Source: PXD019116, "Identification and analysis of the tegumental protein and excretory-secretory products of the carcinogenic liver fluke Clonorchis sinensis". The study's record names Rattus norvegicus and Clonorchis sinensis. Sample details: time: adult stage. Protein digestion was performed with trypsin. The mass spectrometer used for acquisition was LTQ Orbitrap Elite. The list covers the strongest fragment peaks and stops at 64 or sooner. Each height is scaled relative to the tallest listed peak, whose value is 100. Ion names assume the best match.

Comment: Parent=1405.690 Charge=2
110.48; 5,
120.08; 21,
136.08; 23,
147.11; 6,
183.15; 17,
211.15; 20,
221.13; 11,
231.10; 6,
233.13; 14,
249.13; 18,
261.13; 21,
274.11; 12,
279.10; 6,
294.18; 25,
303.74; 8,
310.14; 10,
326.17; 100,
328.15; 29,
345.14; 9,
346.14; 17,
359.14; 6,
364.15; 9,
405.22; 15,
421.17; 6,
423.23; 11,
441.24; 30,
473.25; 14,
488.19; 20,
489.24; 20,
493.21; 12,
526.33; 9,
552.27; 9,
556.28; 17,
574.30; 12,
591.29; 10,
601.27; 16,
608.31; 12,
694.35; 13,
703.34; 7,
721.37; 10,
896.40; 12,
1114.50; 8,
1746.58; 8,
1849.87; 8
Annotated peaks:
y1	147.11
y2	294.18
y3	423.23
y4	552.27
y6	694.35
y8	896.40
y10	1114.50
b2	261.13
b4	489.24
y3-H2O	405.22
a2	233.13
int SDA	274.11
int PTE-H2O	310.14
int PLD	326.17
int PTE	328.15
int SDAA	345.14
int DFT-H2O	346.14
int C(+57.02)PT	359.14
int DFT	364.15
int AFSD	421.17
int PTEL	441.24
int PLDF	473.25
immonium F	120.08
immonium Y	136.08
Candidates:
* YPLDFTFVC(+57.02)PTELIAFSDAAEEFK, 0.90
Modified residues: carbamidomethylation on C9
Chemical formula: C132H188N26O40S
Calculated mass: 2809.3197 Da
Share of listed intensity explained: 66%
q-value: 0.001
Observed mass: 2809.365 Da
Peptide ends: one end was not made by the enzyme
Order taken from the database: Y1-P2, L3-D4, F5-I14, A15-F16, S17-D18